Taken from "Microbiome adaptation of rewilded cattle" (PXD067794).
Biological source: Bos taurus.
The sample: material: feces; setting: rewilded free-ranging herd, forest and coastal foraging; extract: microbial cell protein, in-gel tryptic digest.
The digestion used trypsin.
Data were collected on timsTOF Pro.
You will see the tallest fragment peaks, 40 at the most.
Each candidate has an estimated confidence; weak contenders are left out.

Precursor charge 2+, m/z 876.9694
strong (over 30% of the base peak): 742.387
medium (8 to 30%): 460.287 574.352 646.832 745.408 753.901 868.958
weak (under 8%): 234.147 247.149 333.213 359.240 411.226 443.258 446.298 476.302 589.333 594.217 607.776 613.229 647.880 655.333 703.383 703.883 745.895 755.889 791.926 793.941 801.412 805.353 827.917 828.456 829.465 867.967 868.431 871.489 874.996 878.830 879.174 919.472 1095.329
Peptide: FVTLQQW[Oxidation]M[Oxidation]LQLVSK, 0.70
Measured neutral mass: 1751.924 Da
Assigned peaks: y(2) at 234.147, b(2) at 247.149, y(3) at 333.213, b(4)-18 at 443.258, y(4) at 446.298, y(5) at 574.352, b(5) at 589.333, y(10)^2 at 646.832, y(11)^2 at 703.383, y(11)^2 M+1 at 703.883, y(12)^2 at 753.901, prec-18^2 at 867.967, b(7) at 919.472